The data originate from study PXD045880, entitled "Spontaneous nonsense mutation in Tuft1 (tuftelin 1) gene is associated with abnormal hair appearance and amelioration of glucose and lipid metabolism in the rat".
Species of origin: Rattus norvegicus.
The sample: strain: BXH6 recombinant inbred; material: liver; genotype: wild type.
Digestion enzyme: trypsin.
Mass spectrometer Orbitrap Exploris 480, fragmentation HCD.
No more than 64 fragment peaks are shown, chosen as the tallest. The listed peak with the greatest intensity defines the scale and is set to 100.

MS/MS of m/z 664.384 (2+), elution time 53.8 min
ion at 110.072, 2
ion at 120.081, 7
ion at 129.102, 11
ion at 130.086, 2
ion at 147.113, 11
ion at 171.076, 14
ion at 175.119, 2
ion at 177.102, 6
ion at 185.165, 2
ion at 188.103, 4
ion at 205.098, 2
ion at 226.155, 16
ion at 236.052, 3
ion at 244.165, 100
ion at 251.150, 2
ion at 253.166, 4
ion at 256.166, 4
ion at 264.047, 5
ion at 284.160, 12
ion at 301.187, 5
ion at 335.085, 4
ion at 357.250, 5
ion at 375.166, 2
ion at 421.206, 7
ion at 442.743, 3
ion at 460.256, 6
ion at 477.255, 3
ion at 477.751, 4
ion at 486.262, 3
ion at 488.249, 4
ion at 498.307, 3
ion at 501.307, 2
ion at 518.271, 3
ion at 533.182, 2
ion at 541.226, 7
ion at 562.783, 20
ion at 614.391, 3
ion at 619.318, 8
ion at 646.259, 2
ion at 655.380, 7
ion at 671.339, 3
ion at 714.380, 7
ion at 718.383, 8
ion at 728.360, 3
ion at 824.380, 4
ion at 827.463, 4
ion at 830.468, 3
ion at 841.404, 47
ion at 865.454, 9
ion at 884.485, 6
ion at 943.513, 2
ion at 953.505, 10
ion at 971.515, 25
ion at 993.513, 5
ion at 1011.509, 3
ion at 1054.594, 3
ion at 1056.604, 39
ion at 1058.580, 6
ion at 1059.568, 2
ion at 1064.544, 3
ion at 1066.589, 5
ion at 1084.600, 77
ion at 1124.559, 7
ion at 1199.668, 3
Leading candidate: LRVESELGSLPK
Certainty: 99%
Runners-up: none
Mods: none
Molecular formula: C58H102N16O19
Share of listed intensity explained: 60%
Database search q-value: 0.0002
Protein match: Peroxisomal membrane protein 2 (Pxmp2, G3V9N2)
Protein positions: 8-19
Taxon: Rattus norvegicus
Observed mass: 1326.753 Da
Residues the ladder does not order: L1-R2, V3-E4, S5-E6
Fragment matches: 147.113 y1, 244.165 y2, 357.250 y3, 501.307 y5, 614.391 y6, 830.468 y8, 1058.580 y10, 498.307 b4, 714.380 b6, 827.463 b7, 884.485 b8, 442.743 b8 2+, 971.515 b9, 486.262 b9 2+, 1084.600 b10, 129.102 y1-H2O, 130.086 y1-NH3, 226.155 y2-H2O, 253.166 b2-NH3, 953.505 b9-H2O, 477.255 b9-H2O 2+, 477.751 b9-NH3 2+, 1066.589 b10-H2O, 1056.604 a10, 655.380 precursor-H2O 2+
Probably mixed in: NC(mmts)AQFVTGSQAR/2 at m/z 664.29, with 175.119 y1, 264.047 b2, 335.085 b3, 518.271 y5, 619.318 y6, 718.383 y7, 865.454 y8, 993.513 y9, 1064.544 y10